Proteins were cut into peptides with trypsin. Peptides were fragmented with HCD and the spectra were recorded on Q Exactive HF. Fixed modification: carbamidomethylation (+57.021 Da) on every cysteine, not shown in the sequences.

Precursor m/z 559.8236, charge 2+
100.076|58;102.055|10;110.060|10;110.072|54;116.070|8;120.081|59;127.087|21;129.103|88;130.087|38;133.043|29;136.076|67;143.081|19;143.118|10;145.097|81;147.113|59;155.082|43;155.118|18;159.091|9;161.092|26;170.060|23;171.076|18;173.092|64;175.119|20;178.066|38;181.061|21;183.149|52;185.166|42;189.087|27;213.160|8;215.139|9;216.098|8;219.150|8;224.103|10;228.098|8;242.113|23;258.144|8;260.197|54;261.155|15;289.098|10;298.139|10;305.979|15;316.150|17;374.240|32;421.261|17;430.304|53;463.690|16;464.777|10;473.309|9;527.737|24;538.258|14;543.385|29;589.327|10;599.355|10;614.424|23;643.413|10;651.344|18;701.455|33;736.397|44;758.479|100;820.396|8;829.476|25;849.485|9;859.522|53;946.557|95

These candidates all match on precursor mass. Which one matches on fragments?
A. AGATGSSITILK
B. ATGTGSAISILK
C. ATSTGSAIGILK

Answer: C
A count of matched b and y ions gives 2 for A, 4 for B and 10 for C.

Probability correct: 0.99
Annotation:
y(1): 147.113
y(2): 260.197
y(4): 430.304
y(5): 543.385
y(6): 614.424
y(7): 701.455
y(8): 758.479
y(9): 859.522
y(10): 946.557
b(2): 173.092
y(1)-H2O: 129.103
y(1)-NH3: 130.087
y(9)-H2O 2+: 421.261
y(10)-H2O 2+: 464.777
b(2)-H2O: 155.082
b(3)-H2O: 242.113
a(2): 145.097
int(TS-CO): 161.092
int(TS-H2O): 171.076
int(TS): 189.087
int(GSA): 216.098